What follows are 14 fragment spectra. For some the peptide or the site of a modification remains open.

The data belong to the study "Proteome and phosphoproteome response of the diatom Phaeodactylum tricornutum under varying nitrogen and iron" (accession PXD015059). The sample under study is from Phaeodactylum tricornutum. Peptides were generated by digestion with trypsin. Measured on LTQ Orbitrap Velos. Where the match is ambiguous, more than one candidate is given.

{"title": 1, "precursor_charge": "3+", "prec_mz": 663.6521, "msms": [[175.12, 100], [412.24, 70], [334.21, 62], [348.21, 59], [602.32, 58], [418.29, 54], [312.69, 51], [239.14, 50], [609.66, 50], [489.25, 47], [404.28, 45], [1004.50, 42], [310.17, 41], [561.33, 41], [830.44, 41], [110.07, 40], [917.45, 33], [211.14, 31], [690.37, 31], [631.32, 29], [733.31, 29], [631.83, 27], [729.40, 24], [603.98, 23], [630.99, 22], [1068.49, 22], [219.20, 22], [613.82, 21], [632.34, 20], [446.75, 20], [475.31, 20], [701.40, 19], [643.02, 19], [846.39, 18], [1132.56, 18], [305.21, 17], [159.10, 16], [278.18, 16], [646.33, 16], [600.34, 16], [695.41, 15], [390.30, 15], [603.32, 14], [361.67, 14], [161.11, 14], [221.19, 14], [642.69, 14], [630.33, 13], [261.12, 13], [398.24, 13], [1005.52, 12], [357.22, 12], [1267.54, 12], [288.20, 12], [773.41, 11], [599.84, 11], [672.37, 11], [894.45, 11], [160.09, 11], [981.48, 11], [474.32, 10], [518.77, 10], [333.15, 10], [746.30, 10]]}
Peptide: [iTRAQ8plex]-LHS[Phospho]AQSSGM[Oxidation]ESSVLR (confidence 99%)
Elemental formula: C71[13C]7H134N24[15N]O31PS | Precursor mass error: +0.2 ppm | Cleavages seen: 10 of 14
Fragment annotation:
110.07 H immonium
175.12 y1+
278.18 b2++
288.20 y2+
312.69 b3-H3PO4++
348.21 b4-H3PO4++
361.67 b3++
390.30 a1+
412.24 b5-H3PO4++
418.29 b1+
561.33 y5+
630.99 parent-H3PO4+++
672.37 y6-H2O+
690.37 y6+
695.41 b4-H3PO4+
773.41 y7-CH4SO+
830.44 y8-CH4SO+
894.45 y8+
981.48 y9+
1004.50 y10-CH4SO+
1068.49 y10+
1132.56 y11-CH4SO+

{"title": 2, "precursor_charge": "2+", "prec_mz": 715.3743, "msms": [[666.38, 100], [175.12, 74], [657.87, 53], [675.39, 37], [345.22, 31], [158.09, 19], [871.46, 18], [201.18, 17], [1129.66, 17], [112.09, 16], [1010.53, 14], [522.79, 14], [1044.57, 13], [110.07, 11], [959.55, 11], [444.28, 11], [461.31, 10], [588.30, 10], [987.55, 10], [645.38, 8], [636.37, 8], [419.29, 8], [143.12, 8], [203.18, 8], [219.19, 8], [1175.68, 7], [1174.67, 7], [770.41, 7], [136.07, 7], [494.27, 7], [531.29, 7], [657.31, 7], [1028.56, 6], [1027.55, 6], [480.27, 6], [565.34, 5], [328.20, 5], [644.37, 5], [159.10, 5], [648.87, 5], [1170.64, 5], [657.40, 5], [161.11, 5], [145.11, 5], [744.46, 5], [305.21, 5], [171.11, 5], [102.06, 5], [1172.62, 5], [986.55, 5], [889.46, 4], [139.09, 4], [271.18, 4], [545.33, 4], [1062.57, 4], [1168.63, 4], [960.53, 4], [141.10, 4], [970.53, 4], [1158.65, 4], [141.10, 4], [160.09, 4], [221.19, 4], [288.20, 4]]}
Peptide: [iTRAQ8plex]-RTLS[Phospho]GGEGLR (confidence 95%)
Elemental formula: C49[13C]7H101N19[15N]O21P | Precursor mass error: -3.7 ppm | Cleavages seen: 6 of 9
Fragment annotation:
102.06 E immonium
112.09 R-NH3 immonium
143.12 internal GL-CO
158.09 y1-NH3+
171.11 internal GL
175.12 y1+
271.18 y2-NH3+
288.20 y2+
328.20 y3-NH3+
345.22 y3+
461.31 b1+
494.27 b7-H3PO4++
522.79 b8-H3PO4++
531.29 y5+
545.33 b2-NH3+
588.30 y6+
666.38 parent-H3PO4++
744.46 b4-H3PO4+
770.41 y8-H3PO4+
871.46 y9-H3PO4+
987.55 b7-H3PO4+
1044.57 b8-H3PO4+

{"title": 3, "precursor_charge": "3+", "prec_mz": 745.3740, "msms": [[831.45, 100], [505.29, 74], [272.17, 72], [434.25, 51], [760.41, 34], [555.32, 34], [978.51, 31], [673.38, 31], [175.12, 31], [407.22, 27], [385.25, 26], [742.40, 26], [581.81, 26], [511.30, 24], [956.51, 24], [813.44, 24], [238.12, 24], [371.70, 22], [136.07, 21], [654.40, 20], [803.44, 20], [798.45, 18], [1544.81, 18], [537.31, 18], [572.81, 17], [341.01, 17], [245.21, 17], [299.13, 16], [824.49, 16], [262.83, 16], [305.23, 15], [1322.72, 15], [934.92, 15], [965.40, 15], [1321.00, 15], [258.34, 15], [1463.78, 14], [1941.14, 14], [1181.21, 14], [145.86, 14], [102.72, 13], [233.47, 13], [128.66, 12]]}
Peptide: [iTRAQ8plex]-EAPASAFTTNSTVTS[Phospho]IPR (confidence 80%); or [iTRAQ8plex]-EAPASAFTTNSTVT[Phospho]SIPR (confidence 20%)
Fragment annotation (best match):
175.12 y1+
272.17 y2+
385.25 y3+
434.25 b1+
505.29 b2+
555.32 y5-H3PO4+
654.40 y6-H3PO4+
673.38 b4+
742.40 b5-H2O+
760.41 b5+
813.44 b6-H2O+
831.45 b6+
956.51 y9-H3PO4+
978.51 b7+

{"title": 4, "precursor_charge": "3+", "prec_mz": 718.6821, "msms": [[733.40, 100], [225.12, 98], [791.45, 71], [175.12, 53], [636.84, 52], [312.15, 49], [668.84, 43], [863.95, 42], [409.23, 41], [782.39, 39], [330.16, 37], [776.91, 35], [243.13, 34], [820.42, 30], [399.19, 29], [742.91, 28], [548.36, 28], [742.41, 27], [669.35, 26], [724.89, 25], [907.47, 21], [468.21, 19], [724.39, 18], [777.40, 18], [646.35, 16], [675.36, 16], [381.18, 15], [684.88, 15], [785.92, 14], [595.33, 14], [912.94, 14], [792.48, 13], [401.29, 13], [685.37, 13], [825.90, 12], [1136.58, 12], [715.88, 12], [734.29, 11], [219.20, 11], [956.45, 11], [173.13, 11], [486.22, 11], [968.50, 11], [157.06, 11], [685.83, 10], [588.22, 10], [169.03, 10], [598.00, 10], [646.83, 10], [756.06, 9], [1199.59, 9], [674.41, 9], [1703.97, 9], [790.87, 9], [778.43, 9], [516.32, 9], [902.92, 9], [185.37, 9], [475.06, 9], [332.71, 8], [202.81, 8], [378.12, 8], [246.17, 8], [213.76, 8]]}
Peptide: [Acetyl]-SLSSSSPPARPSS[Phospho]PVSVPHR (confidence 90%); or [Acetyl]-SLSSSSPPARPS[Phospho]SPVSVPHR (confidence 10%)
Elemental formula: C88H145N28O33P | Precursor mass error: -1.0 ppm | Cleavages seen: 8 of 19
Fragment annotation (best match):
175.12 y1+
225.12 b2-H2O+
243.13 b2+
312.15 b3-H2O+
330.16 b3+
399.19 b4-H2O+
409.23 y3+
486.22 b5-H2O+
595.33 y5+
684.88 y13-H3PO4++
733.40 y14-H3PO4++
776.91 y15-H3PO4++
782.39 y14++
791.45 y7+
820.42 y16-H3PO4++
825.90 y15++
863.95 y17-H3PO4++
907.47 y18-H3PO4++
912.94 y17++
956.45 y18++

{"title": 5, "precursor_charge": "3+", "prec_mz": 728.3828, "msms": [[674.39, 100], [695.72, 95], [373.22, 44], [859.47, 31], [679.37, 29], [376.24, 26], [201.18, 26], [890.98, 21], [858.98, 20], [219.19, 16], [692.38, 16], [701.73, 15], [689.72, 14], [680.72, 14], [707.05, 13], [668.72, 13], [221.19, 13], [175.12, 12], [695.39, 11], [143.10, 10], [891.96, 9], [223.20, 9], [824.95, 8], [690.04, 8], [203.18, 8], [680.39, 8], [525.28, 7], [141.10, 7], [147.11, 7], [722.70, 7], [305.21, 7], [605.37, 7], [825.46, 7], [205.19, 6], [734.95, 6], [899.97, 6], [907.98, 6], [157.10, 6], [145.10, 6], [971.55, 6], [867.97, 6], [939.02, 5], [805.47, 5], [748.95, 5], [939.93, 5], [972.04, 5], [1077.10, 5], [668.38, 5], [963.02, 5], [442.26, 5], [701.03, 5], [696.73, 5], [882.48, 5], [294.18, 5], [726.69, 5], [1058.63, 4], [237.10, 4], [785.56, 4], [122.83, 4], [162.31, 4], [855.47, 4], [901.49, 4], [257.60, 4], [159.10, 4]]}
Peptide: [iTRAQ8plex]-ATQSLSATK[iTRAQ8plex]M[Oxidation]S[Phospho]PTR (confidence 85%); or [iTRAQ8plex]-ATQSLS[Phospho]ATK[iTRAQ8plex]M[Oxidation]SPTR (confidence 5%)
Elemental formula: C74[13C]14H156N25[15N]2O32PS | Precursor mass error: -0.6 ppm | Cleavages seen: 7 of 13
Fragment annotation (best match):
175.12 y1+
305.21 intact tag
373.22 y3+
376.24 b1+
605.37 b3+
674.39 b4-H2O+
692.38 b4+
695.72 parent-H3PO4+++
707.05 parent-CH4SO+++
722.70 parent-NH3+++
748.95 b9++
805.47 b5+
855.47 y13-H3PO4++

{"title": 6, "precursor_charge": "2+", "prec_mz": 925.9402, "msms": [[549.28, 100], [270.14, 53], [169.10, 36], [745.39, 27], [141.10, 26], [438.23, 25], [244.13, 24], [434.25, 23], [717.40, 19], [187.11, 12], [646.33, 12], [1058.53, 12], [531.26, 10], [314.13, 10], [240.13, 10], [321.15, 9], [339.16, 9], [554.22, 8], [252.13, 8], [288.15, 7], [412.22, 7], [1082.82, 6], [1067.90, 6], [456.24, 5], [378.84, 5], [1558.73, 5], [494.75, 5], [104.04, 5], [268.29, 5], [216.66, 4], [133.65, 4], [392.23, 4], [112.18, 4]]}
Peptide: [iTRAQ8plex]-EDPVPSEPAAPATS[Phospho]V (confidence 75%); or [iTRAQ8plex]-EDPVPSEPAAPAT[Phospho]SV (confidence 20%)
Fragment annotation (best match):
141.10 internal PA-CO
169.10 internal PA
187.11 y2-H3PO4+
240.13 internal PAA
252.13 internal PAT-H2O
270.14 internal PAT
288.15 y3-H3PO4+
314.13 internal PSE
434.25 b1+
456.24 y5-H3PO4+
531.26 b2-H2O+
549.28 b2+
554.22 y5+
646.33 b3+
717.40 a4+
745.39 b4+
1058.53 b7+

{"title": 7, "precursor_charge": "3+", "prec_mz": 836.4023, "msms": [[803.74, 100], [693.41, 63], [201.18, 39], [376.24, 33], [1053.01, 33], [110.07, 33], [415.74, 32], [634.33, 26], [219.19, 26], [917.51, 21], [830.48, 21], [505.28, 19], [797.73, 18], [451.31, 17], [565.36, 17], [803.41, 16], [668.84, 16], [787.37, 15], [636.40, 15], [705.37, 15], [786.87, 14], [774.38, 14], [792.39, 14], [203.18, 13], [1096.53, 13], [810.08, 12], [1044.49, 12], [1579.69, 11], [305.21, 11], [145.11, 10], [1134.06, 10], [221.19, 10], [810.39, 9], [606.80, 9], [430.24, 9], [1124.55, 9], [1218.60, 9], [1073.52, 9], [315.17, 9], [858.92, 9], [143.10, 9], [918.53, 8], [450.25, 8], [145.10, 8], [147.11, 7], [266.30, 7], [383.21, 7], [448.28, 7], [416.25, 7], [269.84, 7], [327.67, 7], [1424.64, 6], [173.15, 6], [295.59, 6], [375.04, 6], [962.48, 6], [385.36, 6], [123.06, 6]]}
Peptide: [iTRAQ8plex]-AEEAS[Phospho]LGEGSFQSHGANK[iTRAQ8plex] (confidence 50%); or [iTRAQ8plex]-AEEASLGEGS[Phospho]FQSHGANK[iTRAQ8plex] (confidence 50%)
Fragment annotation (best match):
110.07 H immonium
305.21 intact tag
376.24 b1+
415.74 y5++
450.25 y6-H2O++
451.31 y1+
505.28 b2+
565.36 y2+
634.33 b3+
636.40 y3+
668.84 y10++
693.41 y4+
705.37 b4+
774.38 b5-H3PO4+
803.74 parent-H3PO4+++
830.48 y5+
858.92 b14-H3PO4++
917.51 y6+
1073.52 b8-H3PO4+

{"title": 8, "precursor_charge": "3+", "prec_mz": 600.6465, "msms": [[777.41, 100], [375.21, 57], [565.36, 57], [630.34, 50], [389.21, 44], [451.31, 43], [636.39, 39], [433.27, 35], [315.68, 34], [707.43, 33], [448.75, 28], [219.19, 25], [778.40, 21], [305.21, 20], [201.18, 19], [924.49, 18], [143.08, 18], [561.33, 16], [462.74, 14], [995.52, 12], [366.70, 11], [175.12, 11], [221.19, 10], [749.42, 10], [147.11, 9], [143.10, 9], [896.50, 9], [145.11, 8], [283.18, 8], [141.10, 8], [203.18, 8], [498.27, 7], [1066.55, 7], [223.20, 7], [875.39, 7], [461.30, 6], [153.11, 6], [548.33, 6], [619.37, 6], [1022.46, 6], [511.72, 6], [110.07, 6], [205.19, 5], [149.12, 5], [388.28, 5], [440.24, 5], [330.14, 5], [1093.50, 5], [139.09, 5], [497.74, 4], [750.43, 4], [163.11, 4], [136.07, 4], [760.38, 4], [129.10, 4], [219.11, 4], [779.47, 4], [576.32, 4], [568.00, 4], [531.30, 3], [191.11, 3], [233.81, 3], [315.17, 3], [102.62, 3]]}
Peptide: [iTRAQ8plex]-QQS[Phospho]FFAAANK[iTRAQ8plex] (confidence 99%)
Elemental formula: C64[13C]14H123N20[15N]2O24P | Precursor mass error: -2.9 ppm | Cleavages seen: 8 of 9
Fragment annotation:
143.08 internal AA
191.11 internal FA-CO
219.11 internal FA
283.18 y2++
305.21 intact tag
433.27 b1+
451.31 y1+
548.33 y2-NH3+
561.33 b2+
565.36 y2+
619.37 y3-NH3+
630.34 b3-H3PO4+
636.39 y3+
707.43 y4+
777.41 b4-H3PO4+
875.39 b4+
924.49 b5-H3PO4+
995.52 b6-H3PO4+
1022.46 b5+
1066.55 b7-H3PO4+
1093.50 b6+

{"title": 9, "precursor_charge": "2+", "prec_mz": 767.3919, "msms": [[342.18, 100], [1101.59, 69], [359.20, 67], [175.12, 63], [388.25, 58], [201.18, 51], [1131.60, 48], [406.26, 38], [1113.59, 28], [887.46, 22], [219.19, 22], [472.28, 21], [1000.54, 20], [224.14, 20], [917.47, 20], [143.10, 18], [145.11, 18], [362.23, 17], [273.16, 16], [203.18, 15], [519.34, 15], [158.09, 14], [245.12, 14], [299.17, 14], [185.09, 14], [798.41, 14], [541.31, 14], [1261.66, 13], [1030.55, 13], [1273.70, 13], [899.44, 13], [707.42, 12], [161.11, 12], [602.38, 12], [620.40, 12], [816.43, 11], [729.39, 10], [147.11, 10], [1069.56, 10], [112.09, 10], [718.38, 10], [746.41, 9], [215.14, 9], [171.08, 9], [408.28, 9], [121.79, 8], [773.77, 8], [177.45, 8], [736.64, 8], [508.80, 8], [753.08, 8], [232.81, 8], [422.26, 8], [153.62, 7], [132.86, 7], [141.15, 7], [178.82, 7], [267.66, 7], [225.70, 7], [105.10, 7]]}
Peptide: [iTRAQ8plex]-TLTSTSS[Phospho]LPSR (confidence 65%); or [iTRAQ8plex]-TLTSTS[Phospho]SLPSR (confidence 15%); or [iTRAQ8plex]-TLTST[Phospho]SSLPSR (confidence 15%)
Fragment annotation (best match):
112.09 R-NH3 immonium
158.09 y1-NH3+
175.12 y1+
245.12 y2-NH3+
342.18 y3-NH3+
359.20 y3+
406.26 b1+
472.28 y4+
519.34 b2+
541.31 y5-H3PO4+
602.38 b3-H2O+
620.40 b3+
707.42 b4+
729.39 y7-H3PO4+
816.43 y8-H3PO4+
917.47 y9-H3PO4+
1030.55 y10-H3PO4+

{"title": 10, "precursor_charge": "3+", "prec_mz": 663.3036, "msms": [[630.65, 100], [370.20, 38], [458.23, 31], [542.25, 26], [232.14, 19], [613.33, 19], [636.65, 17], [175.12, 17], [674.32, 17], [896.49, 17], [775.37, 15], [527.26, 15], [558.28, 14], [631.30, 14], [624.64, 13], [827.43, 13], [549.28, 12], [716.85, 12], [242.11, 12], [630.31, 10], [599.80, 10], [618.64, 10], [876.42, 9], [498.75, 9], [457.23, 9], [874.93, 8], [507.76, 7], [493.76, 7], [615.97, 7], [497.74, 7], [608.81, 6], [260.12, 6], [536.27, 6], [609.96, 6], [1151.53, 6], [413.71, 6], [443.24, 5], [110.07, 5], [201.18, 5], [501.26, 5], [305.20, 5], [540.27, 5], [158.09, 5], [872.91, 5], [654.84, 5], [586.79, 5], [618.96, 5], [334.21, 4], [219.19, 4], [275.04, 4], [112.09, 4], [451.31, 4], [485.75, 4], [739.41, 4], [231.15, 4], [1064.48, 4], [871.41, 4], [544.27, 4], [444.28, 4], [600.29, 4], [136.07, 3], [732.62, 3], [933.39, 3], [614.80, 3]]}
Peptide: [iTRAQ8plex]-RYDSSTTTFS[Phospho]PEGR (confidence 99%)
Elemental formula: C74[13C]7H127N23[15N]O32P | Precursor mass error: -5.1 ppm | Cleavages seen: 9 of 13
Fragment annotation:
112.09 R-NH3 immonium
136.07 Y immonium
158.09 y1-NH3+
175.12 y1+
232.14 y2+
370.20 b3++
413.71 b4++
457.23 b5++
458.23 y4+
498.75 b6-H2O++
507.76 b6++
527.26 y5-H3PO4+
549.28 b7-H2O++
558.28 b7++
599.80 b8-H2O++
600.29 b8-NH3++
608.81 b8++
630.65 parent-H3PO4+++
674.32 y6-H3PO4+
716.85 b10-H3PO4++
739.41 b3+
775.37 y7-H3PO4+
876.42 y8-H3PO4+
1064.48 y10-H3PO4+
1151.53 y11-H3PO4+

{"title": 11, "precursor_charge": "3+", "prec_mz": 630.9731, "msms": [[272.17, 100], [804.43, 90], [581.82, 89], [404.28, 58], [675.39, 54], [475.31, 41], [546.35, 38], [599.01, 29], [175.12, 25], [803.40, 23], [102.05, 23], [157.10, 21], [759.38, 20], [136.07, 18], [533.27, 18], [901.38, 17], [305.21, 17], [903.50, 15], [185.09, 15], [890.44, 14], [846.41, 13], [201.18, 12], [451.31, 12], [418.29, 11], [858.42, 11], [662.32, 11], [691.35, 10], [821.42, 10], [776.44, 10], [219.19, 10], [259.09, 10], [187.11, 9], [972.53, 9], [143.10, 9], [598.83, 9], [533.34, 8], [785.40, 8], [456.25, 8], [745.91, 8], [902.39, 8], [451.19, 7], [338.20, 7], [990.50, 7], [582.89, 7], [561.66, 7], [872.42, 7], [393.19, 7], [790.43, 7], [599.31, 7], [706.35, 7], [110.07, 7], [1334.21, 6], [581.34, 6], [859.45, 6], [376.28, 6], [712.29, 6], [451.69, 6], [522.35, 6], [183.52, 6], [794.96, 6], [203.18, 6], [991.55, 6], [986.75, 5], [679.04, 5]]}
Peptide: [iTRAQ8plex]-VAAEEVSPSYTT[Phospho]PR (confidence 80%); or [iTRAQ8plex]-VAAEEVSPSYT[Phospho]TPR (confidence 15%)
Fragment annotation (best match):
102.05 E immonium
136.07 Y immonium
157.10 internal SP-CO
175.12 y1+
185.09 internal SP
187.11 internal VS
259.09 internal EE
272.17 y2+
305.21 intact tag
376.28 a1+
404.28 b1+
451.19 y7++
456.25 y4-H3PO4+
475.31 b2+
546.35 b3+
675.39 b4+
706.35 y6-H3PO4+
776.44 a5+
803.40 y7-H3PO4+
804.43 b5+
890.44 y8-H3PO4+
901.38 y7+
903.50 b6+
972.53 b7-H2O+

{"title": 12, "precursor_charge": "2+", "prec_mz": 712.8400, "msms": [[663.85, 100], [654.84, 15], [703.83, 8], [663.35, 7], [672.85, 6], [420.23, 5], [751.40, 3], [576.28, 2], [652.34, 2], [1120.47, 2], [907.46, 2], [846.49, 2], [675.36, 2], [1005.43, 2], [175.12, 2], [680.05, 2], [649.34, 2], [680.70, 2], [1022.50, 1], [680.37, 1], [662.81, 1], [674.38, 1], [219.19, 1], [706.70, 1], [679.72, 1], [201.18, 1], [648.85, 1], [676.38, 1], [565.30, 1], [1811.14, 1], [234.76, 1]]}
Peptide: [iTRAQ8plex]-DSS[Phospho]VSYLNR (confidence 55%); or [iTRAQ8plex]-DS[Phospho]SVSYLNR (confidence 45%)
Fragment annotation (best match):
175.12 y1+
420.23 b1+
565.30 y4+
576.28 b3-H3PO4+
652.34 y5+
663.85 parent-H3PO4++
675.36 b4-H3PO4+
703.83 parent-H2O++
751.40 y6+
907.46 y8-H3PO4+
1005.43 y8+

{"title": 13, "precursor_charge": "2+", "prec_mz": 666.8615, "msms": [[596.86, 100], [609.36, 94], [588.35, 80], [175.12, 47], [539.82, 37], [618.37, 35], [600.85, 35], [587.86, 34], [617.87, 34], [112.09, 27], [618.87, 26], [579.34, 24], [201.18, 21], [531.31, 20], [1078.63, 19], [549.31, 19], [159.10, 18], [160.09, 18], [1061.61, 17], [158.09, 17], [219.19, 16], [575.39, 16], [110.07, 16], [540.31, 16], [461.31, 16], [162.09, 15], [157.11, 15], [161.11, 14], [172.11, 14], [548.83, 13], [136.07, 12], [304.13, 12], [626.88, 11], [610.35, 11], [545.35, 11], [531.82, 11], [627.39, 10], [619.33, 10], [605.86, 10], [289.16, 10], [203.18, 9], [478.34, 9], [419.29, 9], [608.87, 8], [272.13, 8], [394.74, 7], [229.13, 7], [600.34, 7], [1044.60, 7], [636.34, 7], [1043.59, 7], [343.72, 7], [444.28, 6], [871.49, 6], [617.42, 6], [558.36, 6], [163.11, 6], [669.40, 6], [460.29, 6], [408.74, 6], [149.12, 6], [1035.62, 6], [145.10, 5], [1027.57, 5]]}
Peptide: [iTRAQ8plex]-RRS[Phospho]FLGGR (confidence 90%)
Elemental formula: C47[13C]7H94N20[15N]O16P | Precursor mass error: -3.4 ppm | Cleavages seen: 5 of 7
Fragment annotation:
112.09 R-NH3 immonium
157.11 y1-H2O+
158.09 y1-NH3+
175.12 y1+
272.13 y3-NH3+
289.16 y3+
461.31 b1+
549.31 y5+
617.42 b2+
617.87 parent-H3PO4++
618.37 parent-H3PO4++ M+1

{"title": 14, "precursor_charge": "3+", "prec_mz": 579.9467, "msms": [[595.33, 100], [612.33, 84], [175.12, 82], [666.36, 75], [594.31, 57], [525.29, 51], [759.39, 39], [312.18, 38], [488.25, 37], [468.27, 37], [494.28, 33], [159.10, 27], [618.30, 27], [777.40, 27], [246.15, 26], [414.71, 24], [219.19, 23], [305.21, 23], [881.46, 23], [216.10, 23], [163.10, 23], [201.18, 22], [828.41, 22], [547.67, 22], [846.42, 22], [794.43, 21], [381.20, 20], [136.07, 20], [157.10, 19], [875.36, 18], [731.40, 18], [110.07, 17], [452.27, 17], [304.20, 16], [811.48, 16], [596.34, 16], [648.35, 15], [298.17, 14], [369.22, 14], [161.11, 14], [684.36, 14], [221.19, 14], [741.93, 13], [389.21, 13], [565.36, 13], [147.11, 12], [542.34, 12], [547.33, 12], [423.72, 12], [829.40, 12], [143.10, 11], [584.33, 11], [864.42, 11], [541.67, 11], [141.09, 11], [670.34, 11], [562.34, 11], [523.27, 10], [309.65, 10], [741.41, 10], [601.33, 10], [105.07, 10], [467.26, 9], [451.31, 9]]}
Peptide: [iTRAQ8plex]-YGSFSQATLS[Phospho]HR (confidence 99%)
Elemental formula: C66[13C]7H113N21[15N]O25P | Precursor mass error: -0.4 ppm | Cleavages seen: 7 of 11
Fragment annotation:
110.07 H immonium
136.07 Y immonium
175.12 y1+
216.10 internal SQ
298.17 y5-H3PO4++
305.21 intact tag
312.18 y2+
381.20 y3-H3PO4+
468.27 b1+
494.28 y4-H3PO4+
525.29 b2+
584.33 a3+
594.31 b3-H2O+
595.33 y5-H3PO4+
612.33 b3+
666.36 y6-H3PO4+
731.40 a4+
759.39 b4+
828.41 b5-H2O+
846.42 b5+
875.36 y7-NH3+
881.46 y8-H3PO4+